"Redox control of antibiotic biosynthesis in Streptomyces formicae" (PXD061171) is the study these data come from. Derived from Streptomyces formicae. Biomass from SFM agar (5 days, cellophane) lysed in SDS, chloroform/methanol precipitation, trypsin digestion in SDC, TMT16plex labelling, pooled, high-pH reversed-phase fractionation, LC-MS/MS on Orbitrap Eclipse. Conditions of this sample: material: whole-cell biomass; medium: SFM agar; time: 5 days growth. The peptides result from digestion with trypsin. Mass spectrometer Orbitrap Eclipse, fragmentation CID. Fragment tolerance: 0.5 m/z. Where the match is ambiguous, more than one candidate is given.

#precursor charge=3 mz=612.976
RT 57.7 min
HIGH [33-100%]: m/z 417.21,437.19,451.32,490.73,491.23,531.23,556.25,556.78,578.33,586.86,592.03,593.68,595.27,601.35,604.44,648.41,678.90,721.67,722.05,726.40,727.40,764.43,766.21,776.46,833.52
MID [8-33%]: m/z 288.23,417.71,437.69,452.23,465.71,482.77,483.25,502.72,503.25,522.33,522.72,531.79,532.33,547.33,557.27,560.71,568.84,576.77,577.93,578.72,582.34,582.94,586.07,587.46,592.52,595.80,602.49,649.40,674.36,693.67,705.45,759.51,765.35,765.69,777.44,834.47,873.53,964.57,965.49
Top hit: [TMTpro]-ELTGAGMM[Oxidation]DC[Carbamidomethyl]K[TMTpro] (95%)
PTMs: a TMTpro tag on the N-terminus, oxidation on M8, carbamidomethylation on C10 and a TMTpro tag on K11 | Elemental formula: C63[13C]14H131N15[15N]4O25S3 | Explained intensity: 33% | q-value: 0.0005 | Protein match: Elongation factor Ts (tsf, A0A291QGI1) | Position in protein: 14-24 | Organism: Streptomyces formicae | Neutral mass: 1835.906 Da | Order not shown by the fragments: E1-L2, D9-C10
Ion assignments:
y1: 451.32
y3: 726.40
y4: 873.53
y5++: 502.72
y6++: 531.23
y8++: 595.27
b2: 547.33
b3: 648.41
b4: 705.45
b5: 776.46
b6: 833.52
b6++: 417.21
b7: 964.57
b7++: 482.77
b8++: 556.25
y1 M+1: 452.23
b3 M+1: 649.40
y3 M+1: 727.40
b5 M+1: 777.44
b6 M+1: 834.47